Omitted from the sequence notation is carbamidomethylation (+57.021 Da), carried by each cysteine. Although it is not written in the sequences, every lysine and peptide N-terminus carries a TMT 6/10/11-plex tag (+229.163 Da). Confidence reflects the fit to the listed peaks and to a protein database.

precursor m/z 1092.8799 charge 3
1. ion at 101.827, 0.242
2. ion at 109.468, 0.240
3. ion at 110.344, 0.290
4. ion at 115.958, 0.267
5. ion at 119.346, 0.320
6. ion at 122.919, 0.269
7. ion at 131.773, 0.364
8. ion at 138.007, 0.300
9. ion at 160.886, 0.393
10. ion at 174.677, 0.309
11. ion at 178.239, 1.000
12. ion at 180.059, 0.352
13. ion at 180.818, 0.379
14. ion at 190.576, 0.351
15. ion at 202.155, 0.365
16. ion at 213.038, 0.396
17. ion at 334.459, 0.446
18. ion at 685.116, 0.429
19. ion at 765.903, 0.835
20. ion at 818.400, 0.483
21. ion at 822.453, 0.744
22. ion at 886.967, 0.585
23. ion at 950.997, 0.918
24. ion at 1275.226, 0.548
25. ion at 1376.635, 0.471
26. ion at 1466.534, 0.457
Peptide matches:
- SEPVKEEGSELEQPFAQDTSSVGPDR - 60%
Observed mass: 3275.618 Da
Identified fragments: b10++ = 765.903 | y8+ = 818.400 | b11++ = 822.453 | b12++ = 886.967 | b13++ = 950.997 | y13+ = 1376.635

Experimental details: Sample source (organism): Felis catus. Sample details: material: kidney cortex. The enzyme used for digestion was trypsin. Spectra from Orbitrap Fusion Lumos.